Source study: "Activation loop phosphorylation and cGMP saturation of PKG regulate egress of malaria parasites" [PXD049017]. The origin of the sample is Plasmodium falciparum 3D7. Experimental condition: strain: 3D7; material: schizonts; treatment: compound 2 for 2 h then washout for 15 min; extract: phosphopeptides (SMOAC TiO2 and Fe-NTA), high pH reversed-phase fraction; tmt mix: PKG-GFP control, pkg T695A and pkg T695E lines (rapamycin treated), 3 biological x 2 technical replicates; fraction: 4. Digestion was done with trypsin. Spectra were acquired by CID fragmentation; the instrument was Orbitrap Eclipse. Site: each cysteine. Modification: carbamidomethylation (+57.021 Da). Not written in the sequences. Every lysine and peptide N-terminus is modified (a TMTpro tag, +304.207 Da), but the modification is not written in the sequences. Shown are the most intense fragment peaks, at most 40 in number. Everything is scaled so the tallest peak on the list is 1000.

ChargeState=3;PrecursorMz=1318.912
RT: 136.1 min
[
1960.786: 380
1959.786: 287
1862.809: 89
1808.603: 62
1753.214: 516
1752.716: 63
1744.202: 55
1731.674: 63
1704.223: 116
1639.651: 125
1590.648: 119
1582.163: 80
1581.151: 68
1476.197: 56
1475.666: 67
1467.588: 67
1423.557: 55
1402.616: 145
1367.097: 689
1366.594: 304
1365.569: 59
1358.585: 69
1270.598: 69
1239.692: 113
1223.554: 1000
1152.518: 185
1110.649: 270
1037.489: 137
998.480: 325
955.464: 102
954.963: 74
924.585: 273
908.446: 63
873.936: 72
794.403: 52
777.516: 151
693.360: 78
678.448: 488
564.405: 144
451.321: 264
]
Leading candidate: CEVTNEDAPS[Phospho]DEDISYEDDFEGEFVNLK
Est. probability: 85%
Other candidates: CEVTNEDAPSDEDIS[Phospho]YEDDFEGEFVNLK (prob. 10%)
PTMs: phosphorylation on S10; Elemental formula: C154[13C]14H251N34[15N]4O67PS; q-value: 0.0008; From protein: protein-serine/threonine phosphatase (PF3D7_1012700, Q8IJR8); Residues: 1086-1113; Organism: Plasmodium falciparum; Neutral mass: 3953.714 Da
Assignments (top candidate): y1 at 451.321; y2 at 564.405; y3 at 678.448; b3 at 693.360; y4 at 777.516; b4 at 794.403; b5 at 908.446; y5 at 924.585; y13 2+ at 954.963; y13 2+ 13C at 955.464; y14 2+ at 998.480; b6 at 1037.489; y7 at 1110.649; b7 at 1152.518; b8 at 1223.554; y8 at 1239.692; y20 2+ at 1366.594; y20 2+ 13C at 1367.097; b12 at 1731.674; b14 at 1959.786; b14 13C at 1960.786